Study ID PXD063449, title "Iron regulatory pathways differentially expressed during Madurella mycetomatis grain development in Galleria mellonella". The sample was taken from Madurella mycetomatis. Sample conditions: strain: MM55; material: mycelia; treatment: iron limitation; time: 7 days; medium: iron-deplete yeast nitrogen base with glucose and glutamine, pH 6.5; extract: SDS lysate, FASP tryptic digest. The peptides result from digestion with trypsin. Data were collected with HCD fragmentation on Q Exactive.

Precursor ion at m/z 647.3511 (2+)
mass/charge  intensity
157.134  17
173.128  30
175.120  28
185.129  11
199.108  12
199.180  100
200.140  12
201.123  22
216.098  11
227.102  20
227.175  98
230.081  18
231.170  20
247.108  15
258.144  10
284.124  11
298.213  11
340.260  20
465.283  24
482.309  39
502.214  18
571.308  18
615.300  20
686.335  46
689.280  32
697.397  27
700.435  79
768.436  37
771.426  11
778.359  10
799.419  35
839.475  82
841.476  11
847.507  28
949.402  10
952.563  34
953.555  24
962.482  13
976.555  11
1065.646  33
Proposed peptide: ALKEEDIYTVL
Confidence: 90%
Modifications: none | Formula: C59H96N12O20 | Theoretical neutral mass: 1292.6864 Da | Mass error: +1.0 ppm | Share of listed intensity explained: 15% | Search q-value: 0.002 | Measured neutral mass: 1292.688 Da | Stretches of unproven order: A1-L2, K3-E5, V10-L11
Identified fragments: a2 (157.13); b2 (185.13); y2 (231.17); b5 (571.31); b6 (686.34); a7 (771.43); b7 (799.42); b8 (962.48)